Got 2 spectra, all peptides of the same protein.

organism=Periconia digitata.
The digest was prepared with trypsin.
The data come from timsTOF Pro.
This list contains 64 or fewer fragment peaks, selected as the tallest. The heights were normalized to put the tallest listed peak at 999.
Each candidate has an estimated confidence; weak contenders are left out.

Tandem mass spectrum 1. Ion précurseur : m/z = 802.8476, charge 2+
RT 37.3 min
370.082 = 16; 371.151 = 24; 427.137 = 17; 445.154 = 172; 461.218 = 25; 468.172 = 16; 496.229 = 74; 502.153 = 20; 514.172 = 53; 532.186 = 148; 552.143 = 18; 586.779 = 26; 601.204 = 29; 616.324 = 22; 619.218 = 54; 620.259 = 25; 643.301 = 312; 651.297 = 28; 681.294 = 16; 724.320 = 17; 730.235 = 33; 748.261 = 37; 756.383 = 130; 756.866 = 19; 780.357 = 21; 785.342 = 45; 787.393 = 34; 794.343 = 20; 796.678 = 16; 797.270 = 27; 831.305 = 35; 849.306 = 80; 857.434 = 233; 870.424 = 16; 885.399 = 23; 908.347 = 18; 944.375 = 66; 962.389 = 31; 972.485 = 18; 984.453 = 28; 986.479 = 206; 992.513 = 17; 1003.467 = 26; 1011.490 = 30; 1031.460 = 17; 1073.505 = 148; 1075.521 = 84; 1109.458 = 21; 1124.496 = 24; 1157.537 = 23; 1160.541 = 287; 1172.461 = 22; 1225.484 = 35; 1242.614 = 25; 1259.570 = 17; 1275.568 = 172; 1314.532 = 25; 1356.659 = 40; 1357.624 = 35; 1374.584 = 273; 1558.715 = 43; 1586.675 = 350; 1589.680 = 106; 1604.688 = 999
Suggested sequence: N[Deamidated]DVDSSETLFDFSK
Confidence: 99%
Peak identities:
  445.154 b4
  514.172 b5-H2O
  532.186 b5
  601.204 b6-H2O
  619.218 b6
  643.301 y5
  748.261 b7
  756.383 y6
  849.306 b8
  857.434 y7
  944.375 b9-H2O
  962.389 b9
  986.479 y8
  1073.505 y9
  1109.458 b10
  1160.541 y10
  1275.568 y11
  1604.688 parent

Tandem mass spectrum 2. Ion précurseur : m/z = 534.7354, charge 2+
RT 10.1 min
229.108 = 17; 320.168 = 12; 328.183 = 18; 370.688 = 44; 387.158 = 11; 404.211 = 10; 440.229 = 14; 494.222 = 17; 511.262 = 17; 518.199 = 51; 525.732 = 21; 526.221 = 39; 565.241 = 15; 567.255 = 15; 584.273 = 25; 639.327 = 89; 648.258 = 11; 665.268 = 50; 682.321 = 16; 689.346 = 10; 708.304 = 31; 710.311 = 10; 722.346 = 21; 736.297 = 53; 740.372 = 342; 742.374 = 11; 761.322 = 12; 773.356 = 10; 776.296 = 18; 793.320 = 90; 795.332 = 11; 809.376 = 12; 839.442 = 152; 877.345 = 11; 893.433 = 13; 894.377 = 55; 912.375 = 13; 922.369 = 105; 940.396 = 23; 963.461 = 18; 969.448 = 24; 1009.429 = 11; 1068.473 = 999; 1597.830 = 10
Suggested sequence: RDDMFAGEK
Confidence: 99%
Peak identities:
  387.158 b3
  404.211 y4
  518.199 b4
  525.732 parent-H2O^2+
  526.221 parent-NH3^2+
  665.268 b5
  682.321 y6
  708.304 a6
  736.297 b6
  776.296 b7-NH3
  793.320 b7
  894.377 y8-H2O
  912.375 y8
  922.369 b8
  1068.473 parent

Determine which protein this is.
Glucose-6-phosphate isomerase (PDIGIT_LOCUS10794, A0A9W4UKJ0).

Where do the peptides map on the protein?
NDVDSSETLFDFSK (49-62), RDDMFAGEK (86-94).

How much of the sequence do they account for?
4% (23 of 551 residues).